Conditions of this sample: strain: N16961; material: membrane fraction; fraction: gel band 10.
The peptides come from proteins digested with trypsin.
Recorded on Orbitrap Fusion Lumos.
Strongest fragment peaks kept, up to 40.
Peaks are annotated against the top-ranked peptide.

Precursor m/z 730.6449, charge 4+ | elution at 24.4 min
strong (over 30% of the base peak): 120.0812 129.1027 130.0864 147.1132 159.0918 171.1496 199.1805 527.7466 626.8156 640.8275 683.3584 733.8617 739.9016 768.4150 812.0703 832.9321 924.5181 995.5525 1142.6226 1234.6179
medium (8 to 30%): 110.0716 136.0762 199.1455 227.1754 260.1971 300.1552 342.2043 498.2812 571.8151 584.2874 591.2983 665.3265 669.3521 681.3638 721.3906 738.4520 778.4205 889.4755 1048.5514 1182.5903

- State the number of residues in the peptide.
  Peptide length = 25 residues.

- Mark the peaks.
  Imm-F = 120.08, b14 2+ = 832.93, b10 2+ = 626.82, b11 2+ = 683.36, y8 = 924.52, a2 = 171.15, y9 = 995.55, Imm-W = 159.09, y1 = 147.11, y10 = 1142.62, II-CO internal = 199.18, b10-H2O = 1234.62, y1-H2O = 129.10, b12 2+ = 739.90, b13 2+ = 768.42, y1-NH3 = 130.09, b21 3+ = 812.07, y2 = 260.20, IGE internal = 300.16, y9 2+ = 498.28, y10 2+ = 571.82, y6 = 738.45, b2 = 199.15, b9 2+ = 591.30, DIL internal = 342.20, Imm-H = 110.07, II internal = 227.18, b7 = 889.48, Imm-Y = 136.08, y13 2+ = 721.39

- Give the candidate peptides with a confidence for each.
  #1 VVWHNRPYEAIIGEIFAGEHDILIK | 0.99

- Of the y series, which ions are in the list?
  y1, y2, y6, y8, y9, y10 and y13.

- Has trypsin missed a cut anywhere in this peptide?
  None were missed.

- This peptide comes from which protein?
  UspA domain-containing protein (VC_1433, Q9KS28), residues 92 to 116.